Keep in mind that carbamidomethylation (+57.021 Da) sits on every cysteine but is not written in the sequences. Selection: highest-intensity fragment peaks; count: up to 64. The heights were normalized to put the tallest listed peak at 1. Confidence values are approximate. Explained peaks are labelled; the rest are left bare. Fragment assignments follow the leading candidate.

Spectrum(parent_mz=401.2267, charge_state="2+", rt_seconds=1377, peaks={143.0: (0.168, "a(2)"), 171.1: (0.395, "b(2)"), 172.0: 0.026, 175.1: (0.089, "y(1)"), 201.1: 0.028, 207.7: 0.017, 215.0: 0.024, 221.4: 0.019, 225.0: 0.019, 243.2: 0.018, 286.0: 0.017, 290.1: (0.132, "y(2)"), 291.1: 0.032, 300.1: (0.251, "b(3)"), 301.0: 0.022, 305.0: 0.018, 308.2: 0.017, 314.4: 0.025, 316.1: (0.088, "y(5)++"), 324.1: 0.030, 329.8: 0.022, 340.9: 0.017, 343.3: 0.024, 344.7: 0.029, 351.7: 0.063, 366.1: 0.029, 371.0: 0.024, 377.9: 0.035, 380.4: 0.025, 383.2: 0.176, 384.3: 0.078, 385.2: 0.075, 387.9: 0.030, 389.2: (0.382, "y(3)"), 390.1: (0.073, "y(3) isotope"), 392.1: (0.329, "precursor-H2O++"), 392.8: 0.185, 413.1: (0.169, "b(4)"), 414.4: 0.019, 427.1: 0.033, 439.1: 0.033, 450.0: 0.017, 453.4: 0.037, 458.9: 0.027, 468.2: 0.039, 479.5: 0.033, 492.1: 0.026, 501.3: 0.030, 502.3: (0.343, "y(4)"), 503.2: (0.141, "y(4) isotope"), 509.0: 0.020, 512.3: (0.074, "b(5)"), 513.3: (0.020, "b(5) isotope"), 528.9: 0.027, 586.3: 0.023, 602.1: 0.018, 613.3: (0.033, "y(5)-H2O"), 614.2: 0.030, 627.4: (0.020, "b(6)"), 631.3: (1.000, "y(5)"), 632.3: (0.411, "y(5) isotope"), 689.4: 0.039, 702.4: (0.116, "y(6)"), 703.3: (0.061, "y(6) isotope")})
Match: VAEIVDR
Estimated confidence: 0.98
PTMs: none
Formula: C34H60N10O12
Theoretical neutral mass: 800.4392 Da
Residues whose order the peaks leave open: none

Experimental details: The proteins were cleaved with trypsin. Precursors were fragmented using CID. The fragment scans are low resolution (about ±0.5 m/z).